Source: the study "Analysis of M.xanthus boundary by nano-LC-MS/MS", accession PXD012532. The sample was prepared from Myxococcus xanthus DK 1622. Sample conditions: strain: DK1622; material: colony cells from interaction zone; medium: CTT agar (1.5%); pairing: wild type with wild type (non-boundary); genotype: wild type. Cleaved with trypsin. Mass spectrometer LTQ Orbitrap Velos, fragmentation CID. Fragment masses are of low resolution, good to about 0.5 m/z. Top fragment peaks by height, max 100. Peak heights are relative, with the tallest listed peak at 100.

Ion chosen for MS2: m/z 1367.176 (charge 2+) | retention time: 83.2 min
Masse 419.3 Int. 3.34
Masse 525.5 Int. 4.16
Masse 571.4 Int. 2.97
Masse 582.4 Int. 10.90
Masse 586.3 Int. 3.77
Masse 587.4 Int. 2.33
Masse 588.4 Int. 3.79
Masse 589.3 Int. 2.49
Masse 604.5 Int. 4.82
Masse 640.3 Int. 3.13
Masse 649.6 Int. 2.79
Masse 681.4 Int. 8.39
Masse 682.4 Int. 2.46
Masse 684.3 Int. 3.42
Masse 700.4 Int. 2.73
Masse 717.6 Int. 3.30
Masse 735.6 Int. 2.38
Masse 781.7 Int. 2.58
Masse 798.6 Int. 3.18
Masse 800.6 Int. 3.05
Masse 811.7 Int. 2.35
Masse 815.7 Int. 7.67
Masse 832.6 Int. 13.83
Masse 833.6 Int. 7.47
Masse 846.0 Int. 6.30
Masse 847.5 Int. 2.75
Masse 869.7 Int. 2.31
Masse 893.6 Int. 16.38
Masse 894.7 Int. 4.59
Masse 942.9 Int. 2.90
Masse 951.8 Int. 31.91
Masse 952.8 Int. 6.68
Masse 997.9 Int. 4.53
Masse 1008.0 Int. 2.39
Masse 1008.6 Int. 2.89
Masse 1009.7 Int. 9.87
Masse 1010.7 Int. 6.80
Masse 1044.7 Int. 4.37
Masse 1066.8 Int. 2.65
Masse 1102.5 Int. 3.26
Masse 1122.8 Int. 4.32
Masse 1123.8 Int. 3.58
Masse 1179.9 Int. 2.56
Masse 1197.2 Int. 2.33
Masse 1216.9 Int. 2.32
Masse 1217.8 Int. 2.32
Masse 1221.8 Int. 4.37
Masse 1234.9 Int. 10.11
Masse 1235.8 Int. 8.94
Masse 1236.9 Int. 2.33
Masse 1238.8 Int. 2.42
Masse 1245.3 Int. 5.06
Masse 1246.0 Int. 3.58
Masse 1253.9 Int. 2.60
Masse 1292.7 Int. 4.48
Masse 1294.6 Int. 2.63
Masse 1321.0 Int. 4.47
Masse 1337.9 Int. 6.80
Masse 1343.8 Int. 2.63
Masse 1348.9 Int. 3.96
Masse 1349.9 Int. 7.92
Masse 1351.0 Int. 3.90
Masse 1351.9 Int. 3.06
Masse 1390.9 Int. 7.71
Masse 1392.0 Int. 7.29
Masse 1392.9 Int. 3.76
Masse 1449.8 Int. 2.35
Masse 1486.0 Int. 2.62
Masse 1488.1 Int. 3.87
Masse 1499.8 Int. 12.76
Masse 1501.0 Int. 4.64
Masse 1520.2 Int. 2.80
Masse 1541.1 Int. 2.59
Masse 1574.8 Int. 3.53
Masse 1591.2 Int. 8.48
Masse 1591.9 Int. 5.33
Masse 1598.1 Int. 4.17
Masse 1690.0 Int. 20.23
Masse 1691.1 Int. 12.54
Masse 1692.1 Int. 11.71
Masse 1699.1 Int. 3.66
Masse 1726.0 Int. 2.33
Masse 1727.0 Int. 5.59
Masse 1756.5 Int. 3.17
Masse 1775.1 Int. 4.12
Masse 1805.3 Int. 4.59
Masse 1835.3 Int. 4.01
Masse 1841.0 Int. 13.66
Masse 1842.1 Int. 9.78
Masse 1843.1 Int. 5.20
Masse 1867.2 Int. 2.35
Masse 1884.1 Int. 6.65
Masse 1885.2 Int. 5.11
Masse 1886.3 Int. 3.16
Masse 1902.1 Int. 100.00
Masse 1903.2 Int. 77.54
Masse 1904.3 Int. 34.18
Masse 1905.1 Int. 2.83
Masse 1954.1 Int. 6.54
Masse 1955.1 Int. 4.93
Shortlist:
- MLMNNLDPDVAERPEDLVVYGGTGK (confidence 0.90)
Chemical formula: C117H189N31O40S2
Explained intensity: 60%
Backbone bonds with an ion: 13 of 24
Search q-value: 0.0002
Protein match: Urocanate hydratase (hutU, Q1D4A7)
Taxon: Myxococcus xanthus
Observed mass: 2732.337 Da
Peak annotations: y18 (1902.1), y18 M+1 (1903.2), y18^2+ (951.8), y16 (1690.0), y9 (893.6), b7 (832.6), b16 (1841.0), b13 (1499.8), y16 M+1 (1691.1), y6 (582.4), y12 (1234.9), b16 M+1 (1842.1), y12 M+1 (1235.8), y7 (681.4), y13 (1390.9), b7 M+1 (833.6), y13 M+1 (1392.0), y18-H2O (1884.1), b17 (1954.1), y18-H2O M+1 (1885.2), y23^2+ (1245.3), b17 M+1 (1955.1), b5 (604.5), b13 M+1 (1501.0), y9 M+1 (894.7), b5-H2O (586.3), y5 (419.3), b6 (717.6), y10 (1008.6), b6-NH3 (700.4), b12 (1343.8), y7 M+1 (682.4), b15 (1726.0), y12-NH3 (1217.8)